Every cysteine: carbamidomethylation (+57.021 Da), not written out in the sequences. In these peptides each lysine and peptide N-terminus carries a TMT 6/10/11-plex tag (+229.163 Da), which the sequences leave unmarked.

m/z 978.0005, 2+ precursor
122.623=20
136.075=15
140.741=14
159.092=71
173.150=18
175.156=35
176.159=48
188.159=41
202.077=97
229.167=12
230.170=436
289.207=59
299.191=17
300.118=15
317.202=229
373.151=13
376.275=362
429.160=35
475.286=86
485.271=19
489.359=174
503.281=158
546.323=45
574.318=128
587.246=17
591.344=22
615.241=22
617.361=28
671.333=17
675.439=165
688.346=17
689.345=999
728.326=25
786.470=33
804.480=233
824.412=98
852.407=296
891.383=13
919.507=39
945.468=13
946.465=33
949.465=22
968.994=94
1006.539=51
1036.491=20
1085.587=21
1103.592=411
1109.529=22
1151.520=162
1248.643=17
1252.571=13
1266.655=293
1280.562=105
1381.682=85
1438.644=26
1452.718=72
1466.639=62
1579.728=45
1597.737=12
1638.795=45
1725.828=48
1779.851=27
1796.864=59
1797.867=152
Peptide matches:
  SWADYPSDEWLK	99%
PTMs: only the fixed ones
Chemical formula: C86[13C]8H133N17[15N]2O26
Monoisotopic mass: 1953.9878 Da
Share of listed intensity explained: 87%
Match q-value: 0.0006
Neutral mass: 1953.986 Da
Order not fixed by the main ion series: none
Identified fragments:
136.075 immonium Y
159.092 immonium W
230.170 cleaved tag
289.207 a1
300.118 int PSD
317.202 b1
373.151 int WAD
376.275 y1
429.160 int PSDE
475.286 a2
485.271 b2-H2O
489.359 y2
503.281 b2
546.323 a3
574.318 b3
615.241 int PSDEW
671.333 b4-H2O
675.439 y3
689.345 b4
728.326 int PSDEWL
786.470 y4-H2O
804.480 y4
824.412 a5
852.407 b5
919.507 y5
949.465 b6
968.994 precursor-H2O^2+
1006.539 y6
1036.491 b7
1085.587 y7-H2O
1103.592 y7
1151.520 b8
1248.643 y8-H2O
1252.571 a9
1266.655 y8
1280.562 b9
1381.682 y9
1438.644 a10
1452.718 y10
1466.639 b10
1579.728 b11
1638.795 y11

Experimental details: Taxon: Chryseobacterium sp. P567. Sample conditions: strain: WX1; material: cells; time: 24 h; medium: doxycycline degradation medium. The digestion used trypsin. Measured on Orbitrap Exploris 480 (HCD).